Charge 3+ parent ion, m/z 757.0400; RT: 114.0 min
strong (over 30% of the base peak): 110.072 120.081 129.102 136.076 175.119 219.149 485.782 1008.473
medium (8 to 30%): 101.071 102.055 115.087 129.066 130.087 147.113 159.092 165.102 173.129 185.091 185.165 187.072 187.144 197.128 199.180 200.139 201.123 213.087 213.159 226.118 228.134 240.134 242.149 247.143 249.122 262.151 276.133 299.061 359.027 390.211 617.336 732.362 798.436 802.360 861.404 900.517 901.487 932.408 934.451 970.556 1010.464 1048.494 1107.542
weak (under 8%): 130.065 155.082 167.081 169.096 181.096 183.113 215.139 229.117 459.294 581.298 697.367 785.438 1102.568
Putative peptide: FVVKDSEENIVFEDNLQSR selected as M+1, highly likely
Modified residues: none
Formula: C99H154N26O35
Calculated mass: 2267.1070 Da
Protein: Son of sevenless homolog 2 (SOS2, Q07890)
Position in protein: 575-593
Species: Homo sapiens
Precursor neutral mass: 2268.098 Da (M+1 peak)
Order not fixed by the main ion series: F1-V2, V3-E8, N15-L16
Interpreted peaks:
imm(Q) 101.071
imm(E) 102.055
imm(F) 120.081
y1 175.119
a2 219.149
b2 247.143
y2 262.151
y3 390.211
b10++ 581.298
y5 617.336
y6 732.362
y7 861.404
b8 934.451
y8 1008.473
b9 1048.494
y9 1107.542

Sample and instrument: Organism(s): Homo sapiens. Sample conditions: material: peripheral blood mononuclear cells; treatment: untreated control; extract: cytoplasmic proteins; method: LC-MS/MS, Q Exactive. Proteolysis: trypsin. Ions fragmented via HCD.